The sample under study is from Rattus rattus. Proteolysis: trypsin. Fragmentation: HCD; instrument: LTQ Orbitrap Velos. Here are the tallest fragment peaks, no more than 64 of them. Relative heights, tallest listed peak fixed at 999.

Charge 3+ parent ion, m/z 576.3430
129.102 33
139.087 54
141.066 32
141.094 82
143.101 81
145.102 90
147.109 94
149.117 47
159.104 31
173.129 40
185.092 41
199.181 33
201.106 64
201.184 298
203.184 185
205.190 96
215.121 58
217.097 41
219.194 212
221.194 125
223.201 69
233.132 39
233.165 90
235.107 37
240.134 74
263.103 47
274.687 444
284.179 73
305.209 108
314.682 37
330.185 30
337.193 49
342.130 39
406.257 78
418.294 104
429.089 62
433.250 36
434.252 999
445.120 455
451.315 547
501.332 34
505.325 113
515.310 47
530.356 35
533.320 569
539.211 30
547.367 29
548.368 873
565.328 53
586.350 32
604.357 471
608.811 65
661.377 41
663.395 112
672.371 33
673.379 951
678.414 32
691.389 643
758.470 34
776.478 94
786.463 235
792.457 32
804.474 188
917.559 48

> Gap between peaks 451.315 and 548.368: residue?
Delta = 97.053; match: proline (P) (residue mass 97.053).

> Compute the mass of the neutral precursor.
1726.007 Da; that is (m/z − 1.00728) times 3.

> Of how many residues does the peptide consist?
10 residues.

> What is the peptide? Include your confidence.
[iTRAQ8plex]-EVASLLFDPK[iTRAQ8plex] (prob. 0.99)

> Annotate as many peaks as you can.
{"451.315": "y1", "548.368": "y2", "274.687": "y2(2+)", "663.395": "y3", "434.252": "b1", "533.320": "b2", "604.357": "b3", "691.389": "b4", "804.474": "b5", "917.559": "b6", "530.356": "y2-18", "792.457": "y4-18", "515.310": "b2-18", "586.350": "b3-18", "673.379": "b4-18", "786.463": "b5-18", "406.257": "a1", "505.325": "a2", "776.478": "a5", "235.107": "FD-28 internal", "263.103": "FD internal", "305.209": "whole tag"}